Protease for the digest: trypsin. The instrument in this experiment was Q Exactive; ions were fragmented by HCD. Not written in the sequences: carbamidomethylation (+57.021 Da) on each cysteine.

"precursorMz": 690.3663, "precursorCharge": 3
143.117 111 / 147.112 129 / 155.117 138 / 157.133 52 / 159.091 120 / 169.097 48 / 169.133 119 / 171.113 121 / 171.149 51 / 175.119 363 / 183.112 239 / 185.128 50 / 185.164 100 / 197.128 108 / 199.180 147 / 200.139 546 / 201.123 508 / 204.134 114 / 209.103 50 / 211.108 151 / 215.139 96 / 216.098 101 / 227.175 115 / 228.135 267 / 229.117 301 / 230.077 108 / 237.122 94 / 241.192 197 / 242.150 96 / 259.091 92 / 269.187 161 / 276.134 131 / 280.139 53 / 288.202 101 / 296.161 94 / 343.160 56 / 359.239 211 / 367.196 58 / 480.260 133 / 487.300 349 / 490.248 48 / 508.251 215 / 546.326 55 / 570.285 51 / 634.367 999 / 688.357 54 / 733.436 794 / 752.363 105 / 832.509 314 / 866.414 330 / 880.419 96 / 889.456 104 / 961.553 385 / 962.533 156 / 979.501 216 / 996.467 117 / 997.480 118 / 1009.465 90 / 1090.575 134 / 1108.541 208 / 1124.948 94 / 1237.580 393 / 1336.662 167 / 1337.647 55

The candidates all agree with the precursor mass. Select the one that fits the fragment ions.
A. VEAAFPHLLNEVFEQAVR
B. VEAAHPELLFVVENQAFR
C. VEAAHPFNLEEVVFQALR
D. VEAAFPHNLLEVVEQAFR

C = VEAAHPFNLEEVVFQALR. Match counts for b and y ions: 3 for A, 3 for B, 18 for C and 7 for D.

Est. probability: 99%
Annotated peaks: 157.133 -> int(AL-CO), 175.119 -> y1+, 185.128 -> int(AL), 200.139 -> int(NL-CO), 201.123 -> a2+, 209.103 -> int(AH), 211.108 -> b2-H2O+, 228.135 -> int(NL), 229.117 -> b2+, 259.091 -> int(EE), 276.134 -> int(FQ), 280.139 -> int(AAH), 288.202 -> y2+, 359.239 -> y3+, 487.300 -> y4+, 490.248 -> b9++, 508.251 -> b5+, 634.367 -> y5+, 733.436 -> y6+, 752.363 -> b7+, 832.509 -> y7+, 866.414 -> b8+, 961.553 -> y8+, 979.501 -> b9+, 1090.575 -> y9+, 1108.541 -> b10+, 1237.580 -> b11+, 1336.662 -> b12+